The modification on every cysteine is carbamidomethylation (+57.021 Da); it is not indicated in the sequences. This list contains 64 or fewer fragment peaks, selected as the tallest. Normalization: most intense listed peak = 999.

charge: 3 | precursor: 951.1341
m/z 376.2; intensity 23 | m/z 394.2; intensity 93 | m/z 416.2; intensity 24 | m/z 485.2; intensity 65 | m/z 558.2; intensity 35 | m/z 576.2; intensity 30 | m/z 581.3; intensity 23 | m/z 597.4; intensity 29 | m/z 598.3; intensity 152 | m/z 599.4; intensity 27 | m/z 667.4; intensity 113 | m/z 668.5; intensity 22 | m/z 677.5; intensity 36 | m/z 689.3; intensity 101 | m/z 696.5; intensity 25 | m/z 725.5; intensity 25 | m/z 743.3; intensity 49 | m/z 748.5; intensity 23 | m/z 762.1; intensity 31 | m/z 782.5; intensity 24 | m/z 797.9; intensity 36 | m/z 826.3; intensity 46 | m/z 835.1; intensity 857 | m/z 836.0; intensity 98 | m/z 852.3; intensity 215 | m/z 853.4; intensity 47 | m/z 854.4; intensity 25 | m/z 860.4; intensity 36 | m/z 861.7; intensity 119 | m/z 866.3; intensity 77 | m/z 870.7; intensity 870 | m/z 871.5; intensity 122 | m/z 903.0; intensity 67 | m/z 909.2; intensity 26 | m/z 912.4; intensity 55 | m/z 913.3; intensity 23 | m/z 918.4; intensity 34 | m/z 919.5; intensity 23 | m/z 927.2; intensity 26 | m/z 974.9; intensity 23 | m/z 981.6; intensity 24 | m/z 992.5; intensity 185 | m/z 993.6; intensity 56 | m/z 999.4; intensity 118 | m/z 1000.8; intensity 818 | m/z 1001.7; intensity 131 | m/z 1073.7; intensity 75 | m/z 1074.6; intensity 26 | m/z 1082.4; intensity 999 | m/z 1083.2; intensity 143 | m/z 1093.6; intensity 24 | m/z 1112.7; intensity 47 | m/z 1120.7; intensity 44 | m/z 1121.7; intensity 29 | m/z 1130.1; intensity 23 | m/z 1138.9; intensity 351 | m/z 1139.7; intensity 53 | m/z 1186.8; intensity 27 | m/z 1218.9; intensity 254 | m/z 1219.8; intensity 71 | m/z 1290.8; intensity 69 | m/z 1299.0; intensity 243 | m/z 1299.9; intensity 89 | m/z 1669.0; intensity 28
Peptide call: [Formyl]-VQCCLYFIAPSGHGLKPLDIEFMK
Match confidence: 90%
Other possibilities: none
Elemental formula: C130H199N31O35S3
Mass error: -3.6 ppm
Share of listed intensity explained: 74%
Cleavages seen: 13 of 23
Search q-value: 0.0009
Measured neutral mass: 2850.380 Da
Residues whose order the peaks leave open: V1-Q2, P10-H13, G14-L15, P17-L18, I20-K24
What each peak is: 667.4 y5, 782.5 y6 +D, 992.5 y8 +PL, 1120.7 y9 +K, 1290.8 y11 +GL, 1669.0 y15, 835.1 y15 2+, 870.7 y16 2+ +A, 927.2 y17 2+ +I, 1000.8 y18 2+ +F, 1082.4 y19 2+ +Y, 1138.9 y20 2+ +L, 1218.9 y21 2+ +C, 1299.0 y22 2+ +C, 416.2 b3 +[Formyl]-VQC, 576.2 b4 +C, 689.3 b5 +L, 852.3 b6 +Y, 999.4 b7 +F, 1112.7 b8 +I, 861.7 y16-H2O 2+, 558.2 b4-H2O, 668.5 y5 isotope, 853.4 b6 isotope, 993.6 y8 isotope, 1121.7 y9 isotope

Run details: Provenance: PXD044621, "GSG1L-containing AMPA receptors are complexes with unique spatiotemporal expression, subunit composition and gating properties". Sample from Rattus norvegicus. Digestion protease: trypsin. Spectra from LTQ Orbitrap Elite. MS2 resolution: low (0.5 m/z tolerance).